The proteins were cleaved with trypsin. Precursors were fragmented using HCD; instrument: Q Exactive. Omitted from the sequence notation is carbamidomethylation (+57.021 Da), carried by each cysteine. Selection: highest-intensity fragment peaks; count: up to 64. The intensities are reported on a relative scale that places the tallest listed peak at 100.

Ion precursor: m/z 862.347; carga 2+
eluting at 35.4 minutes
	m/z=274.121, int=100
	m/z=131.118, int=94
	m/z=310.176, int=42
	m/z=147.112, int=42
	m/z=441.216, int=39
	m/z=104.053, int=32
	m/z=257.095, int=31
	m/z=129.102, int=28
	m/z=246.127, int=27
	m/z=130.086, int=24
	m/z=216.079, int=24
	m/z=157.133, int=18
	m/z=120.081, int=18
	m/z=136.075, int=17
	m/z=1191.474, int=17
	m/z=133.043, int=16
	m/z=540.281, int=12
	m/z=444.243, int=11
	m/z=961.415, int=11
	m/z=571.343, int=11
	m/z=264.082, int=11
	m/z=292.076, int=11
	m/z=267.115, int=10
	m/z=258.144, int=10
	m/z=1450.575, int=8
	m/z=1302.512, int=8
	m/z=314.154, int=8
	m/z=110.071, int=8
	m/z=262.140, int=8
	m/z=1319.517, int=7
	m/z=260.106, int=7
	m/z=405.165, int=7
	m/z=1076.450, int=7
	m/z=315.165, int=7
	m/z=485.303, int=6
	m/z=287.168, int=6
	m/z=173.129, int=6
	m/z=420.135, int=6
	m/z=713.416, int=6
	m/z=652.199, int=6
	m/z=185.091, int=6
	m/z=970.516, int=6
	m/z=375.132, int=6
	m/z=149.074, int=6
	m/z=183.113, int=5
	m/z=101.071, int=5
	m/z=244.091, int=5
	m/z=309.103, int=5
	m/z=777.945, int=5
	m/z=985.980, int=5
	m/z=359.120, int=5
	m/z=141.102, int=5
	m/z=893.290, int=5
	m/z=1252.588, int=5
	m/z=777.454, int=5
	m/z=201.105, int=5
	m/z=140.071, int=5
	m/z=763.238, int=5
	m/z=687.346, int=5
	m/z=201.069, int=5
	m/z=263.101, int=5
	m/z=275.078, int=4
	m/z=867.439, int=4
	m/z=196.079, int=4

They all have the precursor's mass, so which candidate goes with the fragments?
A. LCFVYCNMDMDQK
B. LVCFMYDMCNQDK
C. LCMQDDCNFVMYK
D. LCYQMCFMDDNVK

Option C.

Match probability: 0.99
Ions assigned:
ion	m/z
y1	147.112
y2	310.176
y3	441.216
y4	540.281
y5	687.346
y7	961.415
y8	1076.450
y9	1191.474
y10	1319.517
y11	1450.575
b2	274.121
b3	405.165
y1-H2O	129.102
y1-NH3	130.086
y10-NH3	1302.512
a2	246.127
internal-QD	244.091
internal-MQ	260.106
internal-CM-CO	264.082
internal-CN	275.078
internal-CM	292.076
internal-QDD	359.120
internal-MQD	375.132
internal-CMQ	420.135
Imm-Q	101.071
Imm-M	104.053
Imm-F	120.081
Imm-C(cam)	133.043
Imm-Y	136.075